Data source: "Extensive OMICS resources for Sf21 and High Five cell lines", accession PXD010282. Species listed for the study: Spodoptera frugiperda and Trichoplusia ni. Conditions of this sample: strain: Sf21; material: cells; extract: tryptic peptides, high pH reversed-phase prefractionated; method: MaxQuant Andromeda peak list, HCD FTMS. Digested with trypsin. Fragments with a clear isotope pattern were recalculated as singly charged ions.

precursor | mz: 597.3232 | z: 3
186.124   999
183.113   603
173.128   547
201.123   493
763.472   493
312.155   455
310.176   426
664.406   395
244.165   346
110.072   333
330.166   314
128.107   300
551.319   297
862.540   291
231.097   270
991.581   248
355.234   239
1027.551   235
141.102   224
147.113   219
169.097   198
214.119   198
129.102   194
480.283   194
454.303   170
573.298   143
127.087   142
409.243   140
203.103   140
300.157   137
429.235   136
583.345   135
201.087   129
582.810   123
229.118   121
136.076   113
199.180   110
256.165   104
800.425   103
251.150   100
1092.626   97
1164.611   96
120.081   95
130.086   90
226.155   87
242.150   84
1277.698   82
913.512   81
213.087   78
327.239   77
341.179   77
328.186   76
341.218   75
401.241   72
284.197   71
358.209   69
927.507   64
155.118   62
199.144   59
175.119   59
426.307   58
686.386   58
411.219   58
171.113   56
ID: NVEAVLHNLNINTNPK
Certainty: 99%
Alternatives: none
Formula: C77H128N24O25
Monoisotopic mass: 1788.9482 Da
Precursor mass error: -0.3 ppm
Explained intensity: 31%
Cleavages seen: 11 of 15
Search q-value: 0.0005
Order not shown by the fragments: N1-V2, E3-V5, N12-T13
Fragment ions:
| m/z | ion |
|---|---|
| 147.11 | y1+ |
| 244.17 | y2+ |
| 358.21 | y3+ |
| 573.30 | y5+ |
| 686.39 | y6+ |
| 800.43 | y7+ |
| 913.51 | y8+ |
| 1027.55 | y9+ |
| 1164.61 | y10+ |
| 582.81 | y10++ |
| 1277.70 | y11+ |
| 214.12 | b2+ |
| 129.10 | y1-H2O+ |
| 130.09 | y1-NH3+ |
| 226.16 | y2-H2O+ |
| 341.18 | y3-NH3+ |
| 186.12 | a2+ |
| 284.20 | internal AVL |
| 300.16 | internal VEA |
| 341.22 | internal LNI |
| 110.07 | Imm-H |